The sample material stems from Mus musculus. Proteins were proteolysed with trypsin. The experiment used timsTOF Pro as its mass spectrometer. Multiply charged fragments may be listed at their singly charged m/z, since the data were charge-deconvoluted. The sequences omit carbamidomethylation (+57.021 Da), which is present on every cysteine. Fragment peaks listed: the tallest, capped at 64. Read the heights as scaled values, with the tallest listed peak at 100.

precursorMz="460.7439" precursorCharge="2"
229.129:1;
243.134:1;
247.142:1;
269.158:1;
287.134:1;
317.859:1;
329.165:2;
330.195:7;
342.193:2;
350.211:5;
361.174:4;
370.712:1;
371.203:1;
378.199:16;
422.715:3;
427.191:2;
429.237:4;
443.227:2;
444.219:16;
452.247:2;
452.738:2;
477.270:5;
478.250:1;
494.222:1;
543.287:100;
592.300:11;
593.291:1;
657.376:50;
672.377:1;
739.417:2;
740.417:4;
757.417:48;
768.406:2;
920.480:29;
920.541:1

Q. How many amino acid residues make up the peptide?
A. 7 amino acid residues.

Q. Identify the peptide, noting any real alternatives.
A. YK[hydroxyisobutyryl]VDPGR
Certainty: 90%
Also possible: -

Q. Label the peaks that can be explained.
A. {"a2": 350.211, "b2-NH3": 361.174, "b2": 378.199, "y4-NH3": 427.191, "y4": 444.219, "b3": 477.270, "y5": 543.287, "b4": 592.300, "y6": 757.417, "prec": 920.480}